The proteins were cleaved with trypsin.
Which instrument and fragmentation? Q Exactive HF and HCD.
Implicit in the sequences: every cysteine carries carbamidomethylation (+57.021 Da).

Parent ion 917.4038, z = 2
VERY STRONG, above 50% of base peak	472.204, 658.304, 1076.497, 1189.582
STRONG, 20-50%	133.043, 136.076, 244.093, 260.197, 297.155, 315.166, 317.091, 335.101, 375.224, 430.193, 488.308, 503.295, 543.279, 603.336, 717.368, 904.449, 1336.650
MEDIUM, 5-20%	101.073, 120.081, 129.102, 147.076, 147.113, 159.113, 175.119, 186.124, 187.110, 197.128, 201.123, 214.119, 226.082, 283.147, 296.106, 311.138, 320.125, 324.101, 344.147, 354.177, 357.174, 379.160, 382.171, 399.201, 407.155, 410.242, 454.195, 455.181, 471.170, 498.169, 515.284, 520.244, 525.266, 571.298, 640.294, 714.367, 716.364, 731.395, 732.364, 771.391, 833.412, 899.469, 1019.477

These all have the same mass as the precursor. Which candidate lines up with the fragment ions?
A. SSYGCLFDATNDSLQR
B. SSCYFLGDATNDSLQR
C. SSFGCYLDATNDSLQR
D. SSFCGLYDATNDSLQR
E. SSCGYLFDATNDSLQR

B.

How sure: high
Annotated peaks: 1076.497 [y10+], 1189.582 [y11+], 430.193 [int(NDSL)], 244.093 [int(GDA)], 904.449 [y8+], 133.043 [immonium C(cam)], 503.295 [y4+], 317.091 [b3-H2O+], 335.101 [b3+], 1336.650 [y12+], 136.076 [immonium Y], 833.412 [y7+], 175.119 [y1+], 471.170 [int(CYF)], 1019.477 [y9+], 732.364 [y6+], 120.081 [immonium F], 357.174 [int(LGDA)], 498.169 [b4+], 147.076 [a2+]